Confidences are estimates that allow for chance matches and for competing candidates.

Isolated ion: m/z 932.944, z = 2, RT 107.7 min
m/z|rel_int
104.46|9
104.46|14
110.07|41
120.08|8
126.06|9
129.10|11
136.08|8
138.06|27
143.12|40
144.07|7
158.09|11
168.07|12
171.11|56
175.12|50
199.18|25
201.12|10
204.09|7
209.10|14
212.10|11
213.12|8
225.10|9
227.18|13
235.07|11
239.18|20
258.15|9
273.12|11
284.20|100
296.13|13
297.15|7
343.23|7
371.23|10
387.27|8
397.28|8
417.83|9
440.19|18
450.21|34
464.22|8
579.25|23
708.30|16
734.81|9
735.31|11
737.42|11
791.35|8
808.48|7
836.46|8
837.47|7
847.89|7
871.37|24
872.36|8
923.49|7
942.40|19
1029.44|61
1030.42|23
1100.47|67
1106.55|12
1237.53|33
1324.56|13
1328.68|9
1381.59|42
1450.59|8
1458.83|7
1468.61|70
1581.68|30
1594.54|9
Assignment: GIILSGSHASAYEEGSMR 99%
Mods: none | Calculated mass: 1863.8785 Da | Bond coverage: 14 of 17 | Neutral mass: 1863.873 Da | Residues the ladder does not order: G1-I2, G15-M17
Labelled peaks: b3 at 284.20 | y14 at 1468.61 | y10 at 1100.47 | y9 at 1029.44 | b2 at 171.11 | y1 at 175.12 | y13 at 1381.59 | imm. H at 110.07 | a2 at 143.12 | y4 at 450.21 | y11 at 1237.53 | y15 at 1581.68 | internal II-28 at 199.18 | y7 at 871.37 | y5 at 579.25 | y8 at 942.40 | y6 at 708.30 | internal HA at 209.10 | y12 at 1324.56 | internal II at 227.18 | internal SHA at 296.13 | y1-17 at 158.09 | y14^2+ iso1 at 735.31 | internal LS at 201.12 | internal ILSG at 371.23 | internal SH at 225.10 | y14^2+ at 734.81 | internal LSG at 258.15 | imm. Y at 136.08 | b9 at 836.46 | b4 at 397.28 | y15^2+ at 791.35 | y14-18 at 1450.59 | b10 at 923.49 | y16^2+ at 847.89

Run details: The sample is from Bordetella bronchiseptica. French press lysis; ultracentrifugation into soluble and insoluble fractions; short SDS-PAGE stacking, one gel slice per sample, in-gel trypsin digestion; nanoLC C18 500 mm, 170 min gradient; Q Exactive HCD top-15 DDA. Sample conditions: material: cells; medium: Stainer-Scholte medium. The peptides come from proteins digested with trypsin. The instrument was Q Exactive.